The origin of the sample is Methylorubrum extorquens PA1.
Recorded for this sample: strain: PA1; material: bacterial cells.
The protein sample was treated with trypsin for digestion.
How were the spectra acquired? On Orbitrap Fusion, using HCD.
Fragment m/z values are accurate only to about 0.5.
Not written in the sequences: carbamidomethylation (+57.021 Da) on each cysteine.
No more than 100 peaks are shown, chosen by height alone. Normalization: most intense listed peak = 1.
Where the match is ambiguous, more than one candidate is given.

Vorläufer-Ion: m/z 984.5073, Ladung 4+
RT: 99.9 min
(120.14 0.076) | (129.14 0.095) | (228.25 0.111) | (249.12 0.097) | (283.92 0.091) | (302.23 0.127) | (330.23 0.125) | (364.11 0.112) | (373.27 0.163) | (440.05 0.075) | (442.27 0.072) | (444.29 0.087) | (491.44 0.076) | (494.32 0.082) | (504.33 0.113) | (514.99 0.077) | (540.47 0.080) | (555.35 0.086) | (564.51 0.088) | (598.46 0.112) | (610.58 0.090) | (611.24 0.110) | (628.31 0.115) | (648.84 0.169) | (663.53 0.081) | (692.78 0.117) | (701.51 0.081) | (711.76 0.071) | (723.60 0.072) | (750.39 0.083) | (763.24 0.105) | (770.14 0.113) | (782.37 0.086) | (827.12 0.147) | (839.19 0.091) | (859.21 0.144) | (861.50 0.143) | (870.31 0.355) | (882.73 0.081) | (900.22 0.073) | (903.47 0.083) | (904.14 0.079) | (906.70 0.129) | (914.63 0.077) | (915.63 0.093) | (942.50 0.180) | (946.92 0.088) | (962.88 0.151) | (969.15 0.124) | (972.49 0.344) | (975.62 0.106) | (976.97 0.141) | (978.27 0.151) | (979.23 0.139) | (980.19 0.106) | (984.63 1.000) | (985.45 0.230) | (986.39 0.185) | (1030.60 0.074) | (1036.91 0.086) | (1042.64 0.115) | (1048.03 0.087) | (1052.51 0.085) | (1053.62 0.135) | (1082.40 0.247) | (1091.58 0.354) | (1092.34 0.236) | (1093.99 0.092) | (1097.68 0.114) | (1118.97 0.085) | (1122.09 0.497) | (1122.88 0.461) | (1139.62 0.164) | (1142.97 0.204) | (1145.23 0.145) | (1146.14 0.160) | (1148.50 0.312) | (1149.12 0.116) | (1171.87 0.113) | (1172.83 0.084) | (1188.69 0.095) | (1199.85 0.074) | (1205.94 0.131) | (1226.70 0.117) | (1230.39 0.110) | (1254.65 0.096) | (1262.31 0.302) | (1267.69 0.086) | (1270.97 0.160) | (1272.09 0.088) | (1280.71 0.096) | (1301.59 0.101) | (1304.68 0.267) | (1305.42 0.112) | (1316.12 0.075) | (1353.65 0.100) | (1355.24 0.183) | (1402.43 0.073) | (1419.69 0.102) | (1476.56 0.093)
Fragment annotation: 870.31 y23+++, 1148.50 b22-H2O++ or b22-NH3++, 1262.31 b24-H2O++, 1304.68 y23++, 1142.97 y20++, 1355.24 y24++, 373.27 b4, 1270.97 b24++, 1053.62 y9, 302.23 b3, 969.15 y17++, 1226.70 b12, 1042.64 y18++, 628.31 y6, 1097.68 b11, 598.46 b6, 611.24 y6-NH3, 1419.69 y25++, 1476.56 y26++, 120.14 immonium F, 440.05 y4, 1199.85 y21++
Hits:
* GLMAKPSGEIIETPIISNFKEGLDVLEYFN[+0.9840]STHGAR, weak
* GLMAKPSGEIIETPIISN[+0.9840]FKEGLDVLEYFNSTHGAR, very weak
The fragments leave the site open.
Observed mass: 3934.000 Da